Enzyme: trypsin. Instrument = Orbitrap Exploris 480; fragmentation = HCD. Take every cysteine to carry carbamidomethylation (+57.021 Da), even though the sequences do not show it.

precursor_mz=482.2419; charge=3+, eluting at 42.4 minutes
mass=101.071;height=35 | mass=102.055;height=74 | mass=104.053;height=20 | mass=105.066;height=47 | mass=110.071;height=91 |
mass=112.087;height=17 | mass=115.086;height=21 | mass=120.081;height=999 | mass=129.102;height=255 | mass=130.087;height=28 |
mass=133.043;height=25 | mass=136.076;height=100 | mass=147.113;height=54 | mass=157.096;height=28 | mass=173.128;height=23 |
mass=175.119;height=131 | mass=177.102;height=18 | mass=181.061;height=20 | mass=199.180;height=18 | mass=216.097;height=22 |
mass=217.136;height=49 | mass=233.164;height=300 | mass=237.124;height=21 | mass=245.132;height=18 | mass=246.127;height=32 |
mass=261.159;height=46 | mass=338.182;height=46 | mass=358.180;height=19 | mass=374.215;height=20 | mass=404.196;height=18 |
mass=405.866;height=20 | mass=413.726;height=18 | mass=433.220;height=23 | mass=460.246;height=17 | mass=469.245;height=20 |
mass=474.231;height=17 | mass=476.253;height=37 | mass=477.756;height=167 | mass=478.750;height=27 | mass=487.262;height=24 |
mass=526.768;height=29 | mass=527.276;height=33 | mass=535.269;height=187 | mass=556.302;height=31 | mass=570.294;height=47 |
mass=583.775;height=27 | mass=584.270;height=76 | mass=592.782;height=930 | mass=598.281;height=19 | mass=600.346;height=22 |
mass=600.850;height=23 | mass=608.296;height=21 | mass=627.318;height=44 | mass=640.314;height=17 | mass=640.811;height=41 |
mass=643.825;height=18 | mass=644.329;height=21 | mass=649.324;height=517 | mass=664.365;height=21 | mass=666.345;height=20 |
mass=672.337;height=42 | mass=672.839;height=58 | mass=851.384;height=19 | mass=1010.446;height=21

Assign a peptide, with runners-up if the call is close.
1. FLDDQNRHIMR (0.99)

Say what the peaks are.
101.07	immonium Q
104.05	immonium M
110.07	immonium H
112.09	immonium R-NH3
120.08	immonium F
175.12	y(1)
217.14	int IM-CO
233.16	a(2)
245.13	int IM
261.16	b(2)
358.18	b(3)-H2O
413.73	y(6)++
433.22	y(10)+++
469.25	y(7)-NH3++
477.76	y(7)++
535.27	y(8)++
556.30	y(4)
583.78	y(9)-H2O++
584.27	y(9)-NH3++
592.78	y(9)++
640.31	y(10)-H2O++
640.81	y(10)-NH3++
649.32	y(10)++